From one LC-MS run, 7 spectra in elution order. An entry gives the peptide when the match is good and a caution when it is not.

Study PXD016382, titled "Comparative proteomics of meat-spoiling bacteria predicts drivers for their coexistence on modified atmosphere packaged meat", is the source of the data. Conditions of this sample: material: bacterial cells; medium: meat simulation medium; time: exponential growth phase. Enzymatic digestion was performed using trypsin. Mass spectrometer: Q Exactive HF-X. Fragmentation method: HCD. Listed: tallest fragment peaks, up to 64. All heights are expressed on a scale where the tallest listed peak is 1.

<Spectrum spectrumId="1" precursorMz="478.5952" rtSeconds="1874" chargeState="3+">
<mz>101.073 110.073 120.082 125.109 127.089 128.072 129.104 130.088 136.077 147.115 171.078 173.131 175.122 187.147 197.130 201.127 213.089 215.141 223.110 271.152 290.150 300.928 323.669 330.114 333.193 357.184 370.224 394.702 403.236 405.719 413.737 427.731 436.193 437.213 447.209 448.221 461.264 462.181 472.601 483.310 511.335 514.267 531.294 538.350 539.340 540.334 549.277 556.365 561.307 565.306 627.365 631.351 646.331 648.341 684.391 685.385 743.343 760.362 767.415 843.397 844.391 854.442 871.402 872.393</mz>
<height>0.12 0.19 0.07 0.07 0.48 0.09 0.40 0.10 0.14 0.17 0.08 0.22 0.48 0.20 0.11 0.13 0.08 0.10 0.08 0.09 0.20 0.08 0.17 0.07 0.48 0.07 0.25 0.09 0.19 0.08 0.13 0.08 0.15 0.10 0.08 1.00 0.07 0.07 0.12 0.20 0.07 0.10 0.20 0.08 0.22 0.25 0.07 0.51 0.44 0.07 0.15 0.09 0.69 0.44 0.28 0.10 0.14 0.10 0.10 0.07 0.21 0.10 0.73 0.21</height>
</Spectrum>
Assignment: NRVIGSGTSLDSAR isolated at M+1
Estimated probability: 99%
Lower-ranked matches: none found
Formula: C57H101N21O22; Bonds covered: 11 of 13; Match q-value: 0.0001
Fragment ions:
175.12 → y1
271.15 → b2
333.19 → y3
370.22 → b3
394.70 → y8-H2O(2+)
427.73 → b9-H2O(2+)
448.22 → y4
483.31 → b4
540.33 → b5
561.31 → y5
627.37 → b6
648.34 → y6
684.39 → b7
767.42 → b8-H2O

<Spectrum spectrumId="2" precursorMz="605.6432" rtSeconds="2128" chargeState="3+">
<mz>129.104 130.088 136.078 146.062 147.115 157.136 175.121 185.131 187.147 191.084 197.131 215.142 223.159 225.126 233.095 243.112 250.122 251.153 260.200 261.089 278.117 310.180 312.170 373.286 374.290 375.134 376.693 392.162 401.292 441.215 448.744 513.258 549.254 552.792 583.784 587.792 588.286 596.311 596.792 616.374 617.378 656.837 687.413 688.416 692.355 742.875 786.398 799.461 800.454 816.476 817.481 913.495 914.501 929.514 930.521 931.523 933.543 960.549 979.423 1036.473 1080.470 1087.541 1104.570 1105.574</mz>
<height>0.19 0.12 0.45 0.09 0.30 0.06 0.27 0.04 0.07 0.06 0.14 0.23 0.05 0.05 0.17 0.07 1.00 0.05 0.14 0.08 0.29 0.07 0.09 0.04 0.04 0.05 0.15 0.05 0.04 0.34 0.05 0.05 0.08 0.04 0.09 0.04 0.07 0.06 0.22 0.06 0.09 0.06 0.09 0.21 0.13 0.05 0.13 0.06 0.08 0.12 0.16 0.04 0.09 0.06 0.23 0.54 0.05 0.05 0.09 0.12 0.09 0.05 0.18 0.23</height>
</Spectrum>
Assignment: ELSTAEMVEKEKEYK isolated at M+1
Estimated probability: 90%
Lower-ranked matches: none found
Formula: C78H128N18O29S; Bonds covered: 6 of 14; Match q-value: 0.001
Fragment ions:
129.10 → y1-H2O
130.09 → y1-NH3
136.08 → Imm-Y
147.12 → y1
215.14 → a2
225.13 → b2-H2O
310.18 → y2
656.84 → y10(2+)
692.36 → y11(2+)
742.88 → y12(2+)
786.40 → y13(2+)

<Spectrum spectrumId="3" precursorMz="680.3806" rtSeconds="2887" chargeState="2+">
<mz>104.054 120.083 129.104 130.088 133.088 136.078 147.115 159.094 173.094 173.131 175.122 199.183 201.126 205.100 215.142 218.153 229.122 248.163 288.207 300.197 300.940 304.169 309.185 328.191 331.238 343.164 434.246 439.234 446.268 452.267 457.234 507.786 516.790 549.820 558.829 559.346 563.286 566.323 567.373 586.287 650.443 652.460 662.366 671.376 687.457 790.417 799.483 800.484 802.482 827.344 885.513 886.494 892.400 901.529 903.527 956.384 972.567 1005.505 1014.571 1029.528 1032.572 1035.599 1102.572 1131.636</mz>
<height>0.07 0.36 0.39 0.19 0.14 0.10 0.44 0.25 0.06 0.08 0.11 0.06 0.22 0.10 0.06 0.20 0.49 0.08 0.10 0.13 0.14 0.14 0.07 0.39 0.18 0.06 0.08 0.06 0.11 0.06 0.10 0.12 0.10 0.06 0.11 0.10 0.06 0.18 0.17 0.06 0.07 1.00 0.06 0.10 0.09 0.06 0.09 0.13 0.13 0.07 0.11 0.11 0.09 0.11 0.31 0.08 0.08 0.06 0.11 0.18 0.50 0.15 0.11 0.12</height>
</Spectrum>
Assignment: [+27.9949]-SLVETDKIDLAK
Estimated probability: 90%
Lower-ranked matches: none found
Formula: C59H102N14O22; Precursor error: +12.7 ppm; Bonds covered: 9 of 11; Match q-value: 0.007
Fragment ions:
129.10 → y1-H2O
130.09 → y1-NH3
147.12 → y1
201.13 → a2
218.15 → y2
229.12 → b2
300.20 → a3
328.19 → b3
331.24 → y3
446.27 → y4
452.27 → y8(2+)
457.23 → b4
507.79 → y9-H2O(2+)
516.79 → y9(2+)
566.32 → y10(2+)
671.38 → prec-H2O(2+)
687.46 → y6
802.48 → y7
885.51 → y8-H2O
886.49 → y8-NH3
903.53 → y8
1014.57 → y9-H2O
1029.53 → b9
1032.57 → y9
1131.64 → y10

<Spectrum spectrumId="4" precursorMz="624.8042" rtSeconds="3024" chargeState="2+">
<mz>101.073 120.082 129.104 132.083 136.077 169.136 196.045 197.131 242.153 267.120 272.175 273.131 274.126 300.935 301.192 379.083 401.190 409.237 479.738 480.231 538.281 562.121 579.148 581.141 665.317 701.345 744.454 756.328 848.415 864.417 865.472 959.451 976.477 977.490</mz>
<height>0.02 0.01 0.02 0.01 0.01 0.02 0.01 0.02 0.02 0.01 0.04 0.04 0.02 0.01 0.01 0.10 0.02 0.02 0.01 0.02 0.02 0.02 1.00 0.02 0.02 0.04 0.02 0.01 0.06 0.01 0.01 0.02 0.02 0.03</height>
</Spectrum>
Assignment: [+27.9949]-MIQFYEHPR
Estimated probability: 80%
Lower-ranked matches: none found
Fragment ions:
101.07 → Imm-Q
120.08 → Imm-F
136.08 → Imm-Y
272.18 → y2
273.13 → b2
401.19 → b3
409.24 → y3
479.74 → y7-H2O(2+)
480.23 → y7-NH3(2+)
538.28 → y4
701.35 → y5
848.42 → y6
959.45 → y7-NH3
976.48 → y7

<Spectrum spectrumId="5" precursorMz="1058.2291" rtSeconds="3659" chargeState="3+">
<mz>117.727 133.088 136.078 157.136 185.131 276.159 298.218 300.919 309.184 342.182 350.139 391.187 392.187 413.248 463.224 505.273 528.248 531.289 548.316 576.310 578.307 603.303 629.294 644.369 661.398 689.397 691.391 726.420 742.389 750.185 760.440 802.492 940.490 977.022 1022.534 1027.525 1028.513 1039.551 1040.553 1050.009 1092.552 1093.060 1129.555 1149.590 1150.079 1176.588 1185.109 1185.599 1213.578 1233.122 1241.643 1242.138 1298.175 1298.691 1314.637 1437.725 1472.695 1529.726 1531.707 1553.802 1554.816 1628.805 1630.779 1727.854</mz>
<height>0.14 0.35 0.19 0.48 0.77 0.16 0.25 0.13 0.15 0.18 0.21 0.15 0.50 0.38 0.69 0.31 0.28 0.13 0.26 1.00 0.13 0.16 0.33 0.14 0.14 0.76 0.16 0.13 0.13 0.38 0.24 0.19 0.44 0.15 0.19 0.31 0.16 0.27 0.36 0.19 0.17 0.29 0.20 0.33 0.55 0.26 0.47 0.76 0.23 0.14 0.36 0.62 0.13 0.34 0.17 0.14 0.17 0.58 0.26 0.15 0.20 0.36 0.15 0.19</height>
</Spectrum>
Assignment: ALIDYLLAN[+0.9840]GTQGLVVGGTTGESPTLTHDEK isolated at M+1
Estimated probability: 45%
Lower-ranked matches: ALIDYLLANGTQGLVVGGTTGESPTLTHDEK isolated at M+2 (confidence 40%)
The 1 Da shift has two readings: isotope or deamidation.
Fragment ions under the best match:
136.08 → Imm-Y
157.14 → a2
185.13 → b2
276.16 → y2
298.22 → b3
391.19 → y3
392.19 → IDY internal
413.25 → b4
505.27 → LIDY internal
528.25 → y4
548.32 → a5
576.31 → b5
629.29 → y5
661.40 → a6
689.40 → b6
742.39 → y6
802.49 → b7
940.49 → y8
1027.53 → y9
1092.55 → y22(2+)
1093.06 → y22(2+)+i
1150.08 → y23(2+)
1176.59 → y24-H2O(2+)
1185.60 → y24(2+)
1213.58 → y11
1233.12 → y25-H2O(2+)
1242.14 → y25(2+)
1298.69 → y26(2+)
1314.64 → y12
1437.73 → y28(2+)
1472.70 → y14
1529.73 → y15
1628.81 → y16
1727.85 → y17

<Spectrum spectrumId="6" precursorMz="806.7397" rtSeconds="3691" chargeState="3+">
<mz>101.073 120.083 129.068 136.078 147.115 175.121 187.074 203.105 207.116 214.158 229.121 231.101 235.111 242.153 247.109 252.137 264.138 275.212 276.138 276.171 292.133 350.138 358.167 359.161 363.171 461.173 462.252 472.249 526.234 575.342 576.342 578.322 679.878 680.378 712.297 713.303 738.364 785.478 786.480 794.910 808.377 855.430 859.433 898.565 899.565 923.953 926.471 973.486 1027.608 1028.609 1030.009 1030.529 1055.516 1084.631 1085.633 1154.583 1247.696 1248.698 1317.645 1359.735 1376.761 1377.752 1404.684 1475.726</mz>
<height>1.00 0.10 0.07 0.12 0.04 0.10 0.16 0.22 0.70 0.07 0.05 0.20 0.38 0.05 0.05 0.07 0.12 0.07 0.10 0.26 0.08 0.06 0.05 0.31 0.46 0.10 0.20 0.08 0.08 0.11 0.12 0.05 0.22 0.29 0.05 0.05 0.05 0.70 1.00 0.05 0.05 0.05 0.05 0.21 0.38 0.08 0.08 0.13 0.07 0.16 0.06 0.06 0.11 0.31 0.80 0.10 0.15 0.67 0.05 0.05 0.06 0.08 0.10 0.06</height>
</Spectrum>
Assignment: TEQIVEELASYVEANYSTDKK isolated at M+1
Estimated probability: 99%
Lower-ranked matches: none found
Formula: C105H165N25O40; Bonds covered: 16 of 20; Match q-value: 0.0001
Fragment ions:
101.07 → Imm-Q
136.08 → Imm-Y
147.12 → y1
203.11 → a2
231.10 → b2
275.21 → y2
359.16 → b3
472.25 → b4
578.32 → y5
738.36 → y13(2+)
794.91 → y14(2+)
855.43 → y7
859.43 → y15(2+)
923.95 → y16(2+)
926.47 → y8
973.49 → y17(2+)
1055.52 → y9
1154.58 → y10
1317.65 → y11
1404.68 → y12
1475.73 → y13

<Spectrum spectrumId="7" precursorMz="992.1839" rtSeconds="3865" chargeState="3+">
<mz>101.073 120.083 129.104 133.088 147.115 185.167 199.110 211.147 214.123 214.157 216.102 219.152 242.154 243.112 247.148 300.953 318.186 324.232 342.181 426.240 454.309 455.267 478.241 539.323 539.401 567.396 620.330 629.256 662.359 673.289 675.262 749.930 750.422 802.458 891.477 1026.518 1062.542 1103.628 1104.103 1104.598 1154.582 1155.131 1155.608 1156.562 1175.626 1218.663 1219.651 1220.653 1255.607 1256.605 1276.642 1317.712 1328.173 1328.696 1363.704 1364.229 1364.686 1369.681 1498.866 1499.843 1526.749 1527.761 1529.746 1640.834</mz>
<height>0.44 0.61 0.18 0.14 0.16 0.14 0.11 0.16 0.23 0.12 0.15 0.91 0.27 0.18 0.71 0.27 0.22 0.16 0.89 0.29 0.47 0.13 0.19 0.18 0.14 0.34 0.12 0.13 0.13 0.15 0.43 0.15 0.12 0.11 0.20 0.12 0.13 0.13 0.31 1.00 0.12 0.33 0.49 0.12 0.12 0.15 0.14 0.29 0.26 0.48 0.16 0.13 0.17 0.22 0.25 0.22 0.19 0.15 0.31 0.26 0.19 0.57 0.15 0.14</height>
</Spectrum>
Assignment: FVASQ[+0.9840]MTPAVFDTMKVDLVQNDVLFR isolated at M+2
Estimated probability: 85%
Lower-ranked matches: none found
Formula: C134H210N32O40S2; Bonds covered: 7 of 25
Fragment ions:
101.07 → Imm-Q
120.08 → Imm-F
219.15 → a2
247.15 → b2
318.19 → b3
342.18 → VQN internal
455.27 → LVQN internal
891.48 → y7
1103.63 → y9
1104.10 → y19(2+)
1104.60 → y19(2+)+i
1218.66 → y10
1317.71 → y11
1328.17 → y23(2+)
1363.70 → y24(2+)